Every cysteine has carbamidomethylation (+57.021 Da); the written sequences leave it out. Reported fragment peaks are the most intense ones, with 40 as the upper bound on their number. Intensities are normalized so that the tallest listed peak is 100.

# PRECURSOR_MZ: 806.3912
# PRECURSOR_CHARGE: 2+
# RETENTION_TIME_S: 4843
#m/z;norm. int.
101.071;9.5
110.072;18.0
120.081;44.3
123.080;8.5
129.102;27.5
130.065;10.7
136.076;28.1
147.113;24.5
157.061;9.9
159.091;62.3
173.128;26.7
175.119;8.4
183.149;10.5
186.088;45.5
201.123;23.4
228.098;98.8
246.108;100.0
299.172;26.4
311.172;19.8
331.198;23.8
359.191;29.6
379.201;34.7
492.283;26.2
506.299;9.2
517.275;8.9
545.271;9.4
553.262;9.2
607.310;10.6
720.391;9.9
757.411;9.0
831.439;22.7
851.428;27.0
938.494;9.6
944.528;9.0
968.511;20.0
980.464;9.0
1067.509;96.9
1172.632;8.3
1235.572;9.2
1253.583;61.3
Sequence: SSALWSEMLDITMK - 99%
PTMs: none
Elemental formula: C70H114N16O23S2
Theoretical neutral mass: 1610.7684 Da
Error: -0.4 ppm
Explained intensity: 64%
Cleavages seen: 10 of 13
Source protein: Neuroepithelial cell-transforming gene 1 protein (NET1, Q7Z628)
Taxon: Homo sapiens
Neutral mass: 1610.768 Da
Explained peaks:
y1 147.113
y3 379.201
y4 492.283
y5 607.310
y6 720.391
y7 851.428
y8 980.464
y9 1067.509
y10 1253.583
b3 246.108
b4 359.191
b5 545.271
y1-H2O 129.102
y10-H2O 1235.572
b2-H2O 157.061
b3-H2O 228.098
a4 331.198
a5 517.275
imm(W) 159.091

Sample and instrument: The sample derives from Homo sapiens. The sample: tag: FLAG. Proteolysis was carried out with trypsin. Fragmentation was done with HCD.